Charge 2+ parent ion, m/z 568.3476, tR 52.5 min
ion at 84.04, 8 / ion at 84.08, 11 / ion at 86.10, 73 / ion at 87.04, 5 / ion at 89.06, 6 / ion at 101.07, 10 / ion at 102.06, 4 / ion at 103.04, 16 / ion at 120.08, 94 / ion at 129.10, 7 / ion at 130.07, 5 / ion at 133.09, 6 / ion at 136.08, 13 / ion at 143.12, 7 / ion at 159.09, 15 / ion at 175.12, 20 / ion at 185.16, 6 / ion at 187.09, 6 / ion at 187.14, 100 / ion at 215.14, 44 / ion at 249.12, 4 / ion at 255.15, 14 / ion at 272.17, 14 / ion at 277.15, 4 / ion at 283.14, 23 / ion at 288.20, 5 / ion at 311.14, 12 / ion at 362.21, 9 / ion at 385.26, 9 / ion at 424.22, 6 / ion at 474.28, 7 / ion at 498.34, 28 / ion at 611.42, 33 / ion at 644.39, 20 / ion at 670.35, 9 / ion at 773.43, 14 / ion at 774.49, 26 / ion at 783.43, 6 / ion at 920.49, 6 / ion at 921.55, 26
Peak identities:
175.12,y1 +R
272.17,y2 +P
385.26,y3 +L
498.34,y4 +I
611.42,y5 +I
774.49,y6 +Y
921.55,y7 +F
215.14,b2 +TL
362.21,b3 +F
255.15,y2-NH3
187.14,a2
277.15,int. YI
283.14,int. FY-CO
311.14,int. FY
424.22,int. LFY
86.10,Imm-L/I
120.08,Imm-F
136.08,Imm-Y
Top candidate: TLFYIILPR
How sure: confident, 99%
Other possibilities: none
Modifications: none
Elemental formula: C57H90N12O12
Calculated monoisotopic mass: 1134.6801 Da
Mass error: +0.5 ppm
Intensity explained: 75%
Backbone bonds with an ion: 7 of 8

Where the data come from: Digested with trypsin. Spectra from Q Exactive.